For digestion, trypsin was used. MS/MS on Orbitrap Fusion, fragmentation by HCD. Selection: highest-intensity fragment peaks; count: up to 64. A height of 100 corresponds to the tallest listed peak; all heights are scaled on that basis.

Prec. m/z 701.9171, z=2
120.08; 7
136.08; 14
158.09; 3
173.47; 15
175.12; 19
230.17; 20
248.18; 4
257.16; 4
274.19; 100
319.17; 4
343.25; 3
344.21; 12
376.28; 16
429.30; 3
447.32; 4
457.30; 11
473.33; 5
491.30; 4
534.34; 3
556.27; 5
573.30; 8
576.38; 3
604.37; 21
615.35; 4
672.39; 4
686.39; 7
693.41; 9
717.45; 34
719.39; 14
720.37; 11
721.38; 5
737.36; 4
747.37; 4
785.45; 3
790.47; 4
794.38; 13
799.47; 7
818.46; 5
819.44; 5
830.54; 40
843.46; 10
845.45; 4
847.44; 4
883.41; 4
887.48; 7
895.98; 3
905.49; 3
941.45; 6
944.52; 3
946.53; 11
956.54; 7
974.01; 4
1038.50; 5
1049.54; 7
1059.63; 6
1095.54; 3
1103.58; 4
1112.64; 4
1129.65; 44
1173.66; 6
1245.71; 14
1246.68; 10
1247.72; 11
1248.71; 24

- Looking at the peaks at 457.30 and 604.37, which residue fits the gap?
  Delta = 147.07; match: phenylalanine (F) (residue mass 147.07).

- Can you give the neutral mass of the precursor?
  By the relation M = (m/z − 1.00728) × 2, M is 1401.820 Da.

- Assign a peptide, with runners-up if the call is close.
  #1 [TMT6plex]-NLFILPSN[Deamidated]VR - 99%

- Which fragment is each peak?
  175.12  y1
274.19  y2
573.30  y5
686.39  y6
799.47  y7
946.53  y8
1059.63  y9
344.21  b1
457.30  b2
604.37  b3
717.45  b4
830.54  b5
1129.65  b8
158.09  y1-NH3
257.16  y2-NH3
556.27  y5-NH3
429.30  a2
576.38  a3
693.41  precursor-NH3²⁺
120.08  Imm-F
230.17  whole tag

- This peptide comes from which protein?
  Peptidase M11 gametolysin domain-containing protein (CHLRE_09g393700v5, A8IZV1), residues 360 to 369; it is shared, with other genes numbering 1.

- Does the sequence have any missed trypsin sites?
  None.